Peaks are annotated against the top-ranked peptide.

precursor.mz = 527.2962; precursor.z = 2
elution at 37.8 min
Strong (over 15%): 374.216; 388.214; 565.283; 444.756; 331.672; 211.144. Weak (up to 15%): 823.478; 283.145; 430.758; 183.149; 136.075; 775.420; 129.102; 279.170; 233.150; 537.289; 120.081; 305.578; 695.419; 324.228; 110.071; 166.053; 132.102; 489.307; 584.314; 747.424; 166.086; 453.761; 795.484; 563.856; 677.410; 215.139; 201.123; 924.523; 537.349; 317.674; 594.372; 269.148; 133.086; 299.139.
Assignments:
166.086,y(1) +F
279.170,y(2) +I
489.307,y(4) +PL
565.283,b(5)
283.145,b(5)++
331.672,b(6)++ +P
775.420,b(7) +L
388.214,b(7)++
444.756,b(8)++ +I
537.289,a(5)
747.424,a(7)
183.149,int(PL-CO)
211.144,int(PL)
324.228,int(PLI)
110.071,imm H
120.081,imm F
Best hit: RPSSHPLIF
Est. probability: 99%
Mass error: +1.1 ppm
Explained intensity: 57%
Bonds covered: 4 of 8
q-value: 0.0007
Taxon: Homo sapiens

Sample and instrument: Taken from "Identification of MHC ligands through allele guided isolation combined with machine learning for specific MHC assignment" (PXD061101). Sample species: Homo sapiens. Sample conditions: strain: LP-1; material: cell line MHC class I immunopeptides; extract: 50% acetonitrile C18 elution. Undigested sample; no protease applied. Acquisition details: instrument Q Exactive, fragmentation HCD.